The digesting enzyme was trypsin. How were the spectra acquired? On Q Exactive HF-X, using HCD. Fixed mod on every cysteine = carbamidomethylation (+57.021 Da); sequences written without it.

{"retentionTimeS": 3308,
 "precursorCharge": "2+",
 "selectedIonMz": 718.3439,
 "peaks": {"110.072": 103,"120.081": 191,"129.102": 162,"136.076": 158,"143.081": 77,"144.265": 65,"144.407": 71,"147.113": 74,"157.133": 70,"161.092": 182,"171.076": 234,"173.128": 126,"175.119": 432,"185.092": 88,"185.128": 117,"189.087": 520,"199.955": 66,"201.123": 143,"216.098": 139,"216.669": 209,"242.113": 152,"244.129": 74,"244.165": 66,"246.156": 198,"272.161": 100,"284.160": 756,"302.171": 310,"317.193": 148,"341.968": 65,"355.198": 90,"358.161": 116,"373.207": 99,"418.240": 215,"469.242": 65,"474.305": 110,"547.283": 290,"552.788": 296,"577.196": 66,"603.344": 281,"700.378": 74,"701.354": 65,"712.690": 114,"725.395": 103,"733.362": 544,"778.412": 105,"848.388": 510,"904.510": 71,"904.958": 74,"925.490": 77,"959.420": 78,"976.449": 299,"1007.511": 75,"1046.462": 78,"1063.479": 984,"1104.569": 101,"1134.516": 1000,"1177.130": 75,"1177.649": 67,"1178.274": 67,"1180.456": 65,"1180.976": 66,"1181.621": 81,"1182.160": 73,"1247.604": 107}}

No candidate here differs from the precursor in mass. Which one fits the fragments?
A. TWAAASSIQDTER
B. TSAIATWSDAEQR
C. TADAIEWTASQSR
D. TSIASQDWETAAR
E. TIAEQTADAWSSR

Candidate D. Series b and y, matched ions: 1 for A, 5 for B, 2 for C, 14 for D and 1 for E.

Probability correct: 99%
Marked peaks: 175.119 = y1, 246.156 = y2, 317.193 = y3, 418.240 = y4, 547.283 = y5, 733.362 = y6, 848.388 = y7, 976.449 = y8, 1063.479 = y9, 1134.516 = y10, 1247.604 = y11, 189.087 = b2, 302.171 = b3, 373.207 = b4, 959.420 = y8-NH3, 1046.462 = y9-NH3, 171.076 = b2-H2O, 284.160 = b3-H2O, 355.198 = b4-H2O, 161.092 = a2, 143.081 = internal-AA, 157.133 = internal-IA-CO, 173.128 = internal-SI-CO, 185.128 = internal-IA, 201.123 = internal-SI, 216.098 = internal-SQ, 244.129 = internal-TAA, 272.161 = internal-SIA